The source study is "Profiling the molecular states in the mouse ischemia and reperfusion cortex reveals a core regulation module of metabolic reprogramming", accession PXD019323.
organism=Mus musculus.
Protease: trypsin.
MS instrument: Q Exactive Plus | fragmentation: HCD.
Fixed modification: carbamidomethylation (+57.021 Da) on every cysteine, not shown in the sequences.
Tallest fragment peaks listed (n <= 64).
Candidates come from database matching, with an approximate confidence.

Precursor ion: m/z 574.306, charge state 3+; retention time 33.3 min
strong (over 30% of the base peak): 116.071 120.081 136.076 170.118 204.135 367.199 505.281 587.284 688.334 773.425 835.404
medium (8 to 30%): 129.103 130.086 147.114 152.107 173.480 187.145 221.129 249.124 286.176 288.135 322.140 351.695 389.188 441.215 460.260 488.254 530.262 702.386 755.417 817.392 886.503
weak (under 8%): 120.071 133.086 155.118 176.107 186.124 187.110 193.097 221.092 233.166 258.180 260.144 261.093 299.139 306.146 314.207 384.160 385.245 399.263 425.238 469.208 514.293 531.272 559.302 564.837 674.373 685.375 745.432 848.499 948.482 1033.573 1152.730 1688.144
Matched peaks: y1 147.11 | y2 204.14 | y3 367.20 | y4 530.26 | y5 587.28 | y6 688.33 | y7 835.40 | y8 948.48 | b2 260.14 | b3 389.19 | b4 488.25 | b5 702.39 | b5++ 351.70 | b6 773.43 | b7 886.50 | b8 1033.57 | y1-H2O 129.10 | y1-NH3 130.09 | y2-H2O 186.12 | y2-NH3 187.11 | y7-H2O 817.39 | b6-H2O 755.42 | b9-NH3++ 559.30 | a4 460.26 | a6 745.43 | internal-GY-CO 193.10 | internal-GY 221.09 | internal-FT-CO 221.13 | internal-FT 249.12 | internal-K[hydroxyisobutyryl]A-CO 258.18 | internal-ME 261.09 | internal-K[hydroxyisobutyryl]A 286.18 | internal-FTG-H2O 288.14 | internal-FTG 306.15 | internal-VK[hydroxyisobutyryl] 314.21 | internal-TGY 322.14 | internal-GYY 384.16 | internal-VK[hydroxyisobutyryl]A 385.25 | internal-K[hydroxyisobutyryl]AI 399.26 | internal-FTGY 469.21 | imm. F 120.08 | imm. Y 136.08
Leading candidate: KMEVK[hydroxyisobutyryl]AIFTGYYGK - fairly confident
Mods: hydroxyisobutyrylation on K5 | Molecular formula: C81H125N17O22S | Monoisotopic mass: 1719.8906 Da | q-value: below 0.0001 | Protein: 2',3'-cyclic-nucleotide 3'-phosphodiesterase (Cnp, P16330) | Location: 386-399 | Neutral mass: 1719.896 Da | Residues whose order the peaks leave open: K1-M2